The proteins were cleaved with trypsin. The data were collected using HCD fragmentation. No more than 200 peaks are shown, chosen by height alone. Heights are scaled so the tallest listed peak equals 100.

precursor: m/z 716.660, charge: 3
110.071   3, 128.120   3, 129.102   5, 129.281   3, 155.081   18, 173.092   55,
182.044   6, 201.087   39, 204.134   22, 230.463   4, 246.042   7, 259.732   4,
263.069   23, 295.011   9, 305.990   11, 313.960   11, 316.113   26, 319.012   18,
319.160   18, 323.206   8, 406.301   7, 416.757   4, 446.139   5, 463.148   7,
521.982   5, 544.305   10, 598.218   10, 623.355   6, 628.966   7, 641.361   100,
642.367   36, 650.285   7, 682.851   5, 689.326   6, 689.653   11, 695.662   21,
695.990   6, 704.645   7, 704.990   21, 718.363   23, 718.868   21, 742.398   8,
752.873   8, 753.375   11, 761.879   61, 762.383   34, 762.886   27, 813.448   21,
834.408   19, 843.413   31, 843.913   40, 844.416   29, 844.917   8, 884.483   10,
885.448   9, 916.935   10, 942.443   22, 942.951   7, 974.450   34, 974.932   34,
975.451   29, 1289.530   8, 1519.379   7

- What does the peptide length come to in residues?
  Residue count: 20.

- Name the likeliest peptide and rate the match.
  * AEDM(ox)YSAQSHQAATPPKDGK (prob. 0.99)

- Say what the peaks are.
  110.07,imm. H
129.10,y1-H2O
173.09,a2
201.09,b2
204.13,y2
263.07,internal-DM(ox)
316.11,b3
319.16,y3
323.21,internal-PPK
463.15,b4
544.31,y5
623.36,y6-H2O
641.36,y6
642.37,y6 isotope
682.85,y13++
718.36,y14++
718.87,y14++ isotope
742.40,y7
752.87,y15-H2O++
753.38,y15-NH3++
761.88,y15++
762.38,y15++ isotope
762.89,y15++ 2nd isotope
813.45,y8
834.41,y16-H2O++
843.41,y16++
843.91,y16++ isotope
844.42,y16++ 2nd isotope
844.92,y16++ 3rd isotope
884.48,y9
916.94,y17++
942.44,y18-CH4SO++
942.95,y18-CH4SO++ isotope
974.45,y18++

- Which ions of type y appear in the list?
  y2, y3, y5, y6, y7, y8, y9, y13, y14, y15, y16, y17 and y18.

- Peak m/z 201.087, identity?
  m/z 201.087 is b2: the first 2 residues (AE), charge 1+.